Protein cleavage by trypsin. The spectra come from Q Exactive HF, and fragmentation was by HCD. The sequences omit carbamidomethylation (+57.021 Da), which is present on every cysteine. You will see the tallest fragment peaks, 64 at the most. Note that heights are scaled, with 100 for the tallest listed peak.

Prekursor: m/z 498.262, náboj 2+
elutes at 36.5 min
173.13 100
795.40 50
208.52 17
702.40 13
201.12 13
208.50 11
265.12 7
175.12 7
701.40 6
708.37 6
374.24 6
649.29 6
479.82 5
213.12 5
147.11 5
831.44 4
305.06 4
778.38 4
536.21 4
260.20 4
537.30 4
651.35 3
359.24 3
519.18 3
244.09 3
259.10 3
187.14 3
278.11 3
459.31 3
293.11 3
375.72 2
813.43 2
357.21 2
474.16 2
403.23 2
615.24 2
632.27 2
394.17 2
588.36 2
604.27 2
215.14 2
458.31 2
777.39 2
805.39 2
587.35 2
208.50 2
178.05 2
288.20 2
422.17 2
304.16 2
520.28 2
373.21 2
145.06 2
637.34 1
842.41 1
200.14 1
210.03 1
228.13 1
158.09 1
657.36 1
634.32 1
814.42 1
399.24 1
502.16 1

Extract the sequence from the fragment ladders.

Neutral precursor mass: 994.509 Da, from m/z 498.262 at charge 2+.

y ladder (C-terminus first), start = water + proton (19.018):
y1 147.11: +128.09 = K
y2 260.20: +113.09 = L/I
y3 374.24: +114.04 = N
y4 537.30: +163.06 = Y
y5 651.35: +114.05 = N
y6 708.37: +57.02 = G
y7 795.40: +87.03 = S
Step from the last y ion to MH+: 200.12 = perhaps L/I + S, or T + V (order unknown)

Reading, N- to C-terminus: (200.12 Da)SGNYNLK (unresolved stretches are given as masses). Leu and Ile weigh the same, so both are written L.

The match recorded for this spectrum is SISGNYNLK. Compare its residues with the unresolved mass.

- SI: calculated 200.116, observed 200.12
Whole peptide: calculated 994.508 Da, measured 994.509.

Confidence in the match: very strong, 99%
Fragment ions: 145.06 int(SG), 147.11 y1, 173.13 a2, 200.14 int(NL-CO), 201.12 b2, 228.13 int(NL), 259.10 int(SGN), 260.20 y2, 278.11 int(NY), 357.21 y3-NH3, 374.24 y3, 422.17 int(SGNY), 520.28 y4-NH3, 537.30 y4, 604.27 b6-H2O, 634.32 y5-NH3, 651.35 y5, 708.37 y6, 777.39 y7-H2O, 778.38 y7-NH3, 795.40 y7